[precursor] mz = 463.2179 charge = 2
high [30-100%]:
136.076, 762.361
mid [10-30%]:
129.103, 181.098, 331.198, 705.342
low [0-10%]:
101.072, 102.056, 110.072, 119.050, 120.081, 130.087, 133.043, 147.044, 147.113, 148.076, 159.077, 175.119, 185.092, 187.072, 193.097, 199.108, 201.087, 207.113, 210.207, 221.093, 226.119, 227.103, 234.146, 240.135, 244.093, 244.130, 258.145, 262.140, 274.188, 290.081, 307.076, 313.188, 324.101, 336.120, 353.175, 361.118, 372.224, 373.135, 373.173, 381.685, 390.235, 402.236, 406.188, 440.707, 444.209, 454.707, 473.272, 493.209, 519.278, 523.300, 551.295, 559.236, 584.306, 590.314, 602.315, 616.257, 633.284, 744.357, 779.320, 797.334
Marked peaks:
  147.113 y1 +K
  262.140 y2 +D
  390.235 y3 +K
  519.278 y4 +E
  590.314 y5 +A
  705.342 y6 +D
  353.175 y6^2
  762.361 y7 +G
  381.685 y7^2
  221.093 b2 +YG
  336.120 b3 +D
  779.320 b7
  129.103 y1-H2O
  130.087 y1-NH3
  244.130 y2-H2O
  372.224 y3-H2O
  744.357 y7-H2O
  373.173 y7-NH3^2
  193.097 a2
  454.707 prec-NH3^2
  159.077 int. DA-CO
  187.072 int. DA
  201.087 int. AE
  240.135 int. EK-H2O
  244.093 int. GDA
  258.145 int. EK
  373.135 int. GDAE
  444.209 int. DAEK
  102.056 imm E
  136.076 imm Y
Potential peptides:
1. YGDAEKDK (99%)
Chemical formula: C39H60N10O16 | Calculated mass: 924.4189 Da | Bond coverage: 7 of 7 | Precursor neutral mass: 924.421 Da | Peptide ends: one end was not made by the enzyme

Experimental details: organism=Actinia fragacea. The sample: extract: SDT buffer protein extract, trypsin digest. Proteolysis was carried out with trypsin. Fragmentation by HCD; spectra measured on Q Exactive HF.